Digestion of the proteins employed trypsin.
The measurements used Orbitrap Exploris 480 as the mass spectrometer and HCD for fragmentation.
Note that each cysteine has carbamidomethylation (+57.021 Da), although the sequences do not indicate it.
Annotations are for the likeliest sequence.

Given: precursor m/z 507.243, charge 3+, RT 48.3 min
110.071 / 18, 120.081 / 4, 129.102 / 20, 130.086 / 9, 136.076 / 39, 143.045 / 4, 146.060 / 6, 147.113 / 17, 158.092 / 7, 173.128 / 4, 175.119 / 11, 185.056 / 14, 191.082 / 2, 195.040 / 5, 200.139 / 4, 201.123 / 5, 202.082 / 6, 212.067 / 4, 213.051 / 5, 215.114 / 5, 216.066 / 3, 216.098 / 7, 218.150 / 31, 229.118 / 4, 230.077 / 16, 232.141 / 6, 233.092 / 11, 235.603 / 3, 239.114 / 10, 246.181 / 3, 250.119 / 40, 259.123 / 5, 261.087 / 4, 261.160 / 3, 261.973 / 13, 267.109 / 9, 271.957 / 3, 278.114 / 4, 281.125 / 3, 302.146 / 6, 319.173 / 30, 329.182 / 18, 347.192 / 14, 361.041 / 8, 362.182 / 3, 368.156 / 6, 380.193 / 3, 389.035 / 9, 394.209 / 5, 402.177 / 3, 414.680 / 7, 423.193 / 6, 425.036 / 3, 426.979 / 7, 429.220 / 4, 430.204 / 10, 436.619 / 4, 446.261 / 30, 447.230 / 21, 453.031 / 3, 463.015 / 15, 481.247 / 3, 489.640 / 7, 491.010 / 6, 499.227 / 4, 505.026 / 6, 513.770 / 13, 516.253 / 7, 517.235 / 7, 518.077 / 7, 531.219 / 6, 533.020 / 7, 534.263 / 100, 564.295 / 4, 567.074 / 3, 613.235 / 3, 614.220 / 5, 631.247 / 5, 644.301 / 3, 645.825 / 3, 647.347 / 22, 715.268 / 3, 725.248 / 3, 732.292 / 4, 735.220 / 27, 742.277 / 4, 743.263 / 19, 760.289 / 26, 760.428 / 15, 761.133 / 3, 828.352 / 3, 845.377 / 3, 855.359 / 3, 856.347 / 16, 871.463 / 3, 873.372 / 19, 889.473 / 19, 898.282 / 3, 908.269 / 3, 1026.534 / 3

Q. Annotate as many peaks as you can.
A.
* 110.071 = Imm-H
* 136.076 = Imm-Y
* 158.092 = y1-NH3
* 173.128 = int(IS-CO)
* 175.119 = y1
* 201.123 = int(IS)
* 202.082 = a2
* 212.067 = b2-H2O
* 213.051 = b2-NH3
* 215.114 = y2-NH3
* 216.098 = int(SQ)
* 230.077 = b2
* 232.141 = y2
* 239.114 = int(TH)
* 250.119 = int(NY-CO)
* 259.123 = y5-NH3²⁺
* 267.109 = int(HE)
* 278.114 = int(NY)
* 302.146 = y3-NH3
* 319.173 = y3
* 329.182 = int(ISQ)
* 362.182 = int(HEL-H2O)
* 368.156 = int(THE)
* 380.193 = int(HEL)
* 402.177 = int(YTH)
* 429.220 = y4-H2O
* 430.204 = y4-NH3
* 447.230 = y4
* 513.770 = y9²⁺
* 516.253 = y5-H2O
* 517.235 = y5-NH3
* 531.219 = int(YTHE)
* 534.263 = y5
* 564.295 = y10²⁺
* 613.235 = b5-H2O
* 614.220 = b5-NH3
* 631.247 = b5
* 645.825 = y11²⁺
* 647.347 = y6
* 732.292 = a6
* 742.277 = b6-H2O
* 743.263 = b6-NH3
* 760.289 = b6
* 760.428 = y7
* 845.377 = a7
* 855.359 = b7-H2O
* 856.347 = b7-NH3
* 871.463 = y8-H2O
* 873.372 = b7
* 889.473 = y8
* 1026.534 = y9

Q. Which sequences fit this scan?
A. DNYTHELISQSGR
Confidence: confident, 99%

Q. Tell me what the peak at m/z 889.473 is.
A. That's y8 at m/z 889.473, in other words the last 8 residues (ELISQSGR), charge 1+.

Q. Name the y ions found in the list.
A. y1, y2, y3, y4, y5, y6, y7, y8, y9, y10 and y11.

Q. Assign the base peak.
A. It is y5 at m/z 534.263: the last 5 residues (SQSGR), charge 1+.

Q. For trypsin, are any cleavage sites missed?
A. Missed sites: 0.